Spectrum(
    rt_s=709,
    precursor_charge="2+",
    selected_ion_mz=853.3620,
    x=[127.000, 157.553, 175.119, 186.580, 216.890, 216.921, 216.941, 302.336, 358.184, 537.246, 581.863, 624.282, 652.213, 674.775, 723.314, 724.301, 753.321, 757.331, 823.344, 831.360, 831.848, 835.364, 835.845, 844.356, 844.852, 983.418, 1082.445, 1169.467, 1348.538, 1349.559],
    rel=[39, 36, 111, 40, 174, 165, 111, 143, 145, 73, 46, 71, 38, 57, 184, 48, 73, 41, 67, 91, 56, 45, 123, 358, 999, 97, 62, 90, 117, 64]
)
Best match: NSRHEETEGEMSGSR
Estimated probability: 90%
Close rivals: n/a
Mods: none
Elemental formula: C64H104N24O29S
Theoretical neutral mass: 1704.7122 Da
Precursor mass error: -1.6 ppm
Matched intensity: 65%
Backbone bonds with an ion: 6 of 14
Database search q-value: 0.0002
Order not shown by the fragments: N1-R3, H4-E5, T7-E8, G9-E10, M11-S14
Fragment ions: y1 at 175.119, b3 at 358.184, y5 at 537.246, b5 at 624.282, y12++ at 674.775, y7 at 723.314, b6 at 753.321, prec-H2O++ at 844.356, prec-NH3++ at 844.852, b8 at 983.418, y10 at 1082.445, b10 at 1169.467, y12 at 1348.538

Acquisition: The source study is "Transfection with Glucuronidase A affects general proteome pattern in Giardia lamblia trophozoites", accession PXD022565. The sample was obtained from Giardia duodenalis assemblage B. Sample conditions: strain: WBC6; material: trophozoites; genotype: wild type (untransfected); medium: modified TYI-S-33. Enzyme: trypsin. MS/MS on Q Exactive HF, fragmentation by HCD.